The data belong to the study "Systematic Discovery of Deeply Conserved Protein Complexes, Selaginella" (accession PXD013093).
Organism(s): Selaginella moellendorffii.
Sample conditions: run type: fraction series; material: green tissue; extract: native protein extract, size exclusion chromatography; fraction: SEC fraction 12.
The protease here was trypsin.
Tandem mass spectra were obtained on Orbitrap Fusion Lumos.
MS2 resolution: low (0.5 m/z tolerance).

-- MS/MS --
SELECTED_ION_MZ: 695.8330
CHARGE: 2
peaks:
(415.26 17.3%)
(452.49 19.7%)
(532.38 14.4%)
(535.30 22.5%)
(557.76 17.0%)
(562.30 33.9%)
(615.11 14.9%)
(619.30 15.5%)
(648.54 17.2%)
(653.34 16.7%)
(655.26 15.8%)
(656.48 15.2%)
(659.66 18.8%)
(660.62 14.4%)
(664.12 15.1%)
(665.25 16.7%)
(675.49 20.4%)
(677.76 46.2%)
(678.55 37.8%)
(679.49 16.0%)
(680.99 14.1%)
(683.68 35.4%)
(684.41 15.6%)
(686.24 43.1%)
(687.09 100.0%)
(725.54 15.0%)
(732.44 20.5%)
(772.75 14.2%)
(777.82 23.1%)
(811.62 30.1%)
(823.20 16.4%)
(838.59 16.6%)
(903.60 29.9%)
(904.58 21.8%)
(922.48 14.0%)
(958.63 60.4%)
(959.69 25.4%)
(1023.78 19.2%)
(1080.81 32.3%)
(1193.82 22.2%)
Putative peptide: EFGVM[Oxidation]YIETSAK - 0.90
Modifications: oxidation on M5
Molecular formula: C62H95N13O21S
Monoisotopic mass: 1389.6486 Da
Precursor mass error: +2.0 ppm
Matched intensity: 35%
Protein: Rab family GTPase (Rab6-1, D8RBQ4)
Residues: 147-158
Protein's organism: Selaginella moellendorffii
Order not shown by the fragments: E1-V4, E8-K12
Fragment matches: 415.26 b4-H2O, 535.30 y5, 562.30 b5-H2O, 648.54 y6, 687.09 p-H2O++, 725.54 b6-H2O, 811.62 y7, 838.59 b7-H2O, 958.63 y8, 959.69 y8 isotope